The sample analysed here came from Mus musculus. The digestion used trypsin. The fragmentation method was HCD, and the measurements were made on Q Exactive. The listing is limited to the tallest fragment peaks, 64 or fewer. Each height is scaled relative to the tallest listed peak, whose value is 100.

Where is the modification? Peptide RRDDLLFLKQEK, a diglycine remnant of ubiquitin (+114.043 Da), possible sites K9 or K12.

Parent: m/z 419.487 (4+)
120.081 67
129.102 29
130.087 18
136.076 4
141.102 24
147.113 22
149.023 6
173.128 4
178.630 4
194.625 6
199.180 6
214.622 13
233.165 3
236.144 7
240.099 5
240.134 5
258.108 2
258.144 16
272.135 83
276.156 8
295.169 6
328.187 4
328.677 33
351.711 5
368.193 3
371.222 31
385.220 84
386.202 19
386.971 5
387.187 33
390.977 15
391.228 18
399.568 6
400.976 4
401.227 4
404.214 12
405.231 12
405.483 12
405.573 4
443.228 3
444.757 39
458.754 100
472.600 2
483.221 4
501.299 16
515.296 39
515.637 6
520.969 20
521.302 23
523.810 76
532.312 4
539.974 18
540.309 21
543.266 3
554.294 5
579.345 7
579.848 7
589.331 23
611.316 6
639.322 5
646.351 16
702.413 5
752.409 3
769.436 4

Modified at K9: RRDDLLFLK[GG]QEK. y1+ at 147.113, y2+ at 276.156 and y3+ at 404.214 can be matched with the modification on K9, but not with it on K12.

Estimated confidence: 99%
Assigned peaks: 120.081 [immonium F]; 129.102 [y1-H2O+]; 130.087 [y1-NH3+]; 147.113 [y1+]; 214.622 [b3++]; 240.099 [int. QE-H2O]; 258.108 [int. QE]; 258.144 [y2-H2O+]; 272.135 [b4++]; 276.156 [y2+]; 328.677 [b5++]; 385.220 [b6++]; 386.202 [y3-H2O+]; 387.187 [y3-NH3+]; 404.214 [y3+]; 458.754 [b7++]; 515.296 [b8++]; 543.266 [b4+]; 639.322 [b5-NH3+]; 646.351 [y4+]; 752.409 [b6-NH3+]; 769.436 [b6+]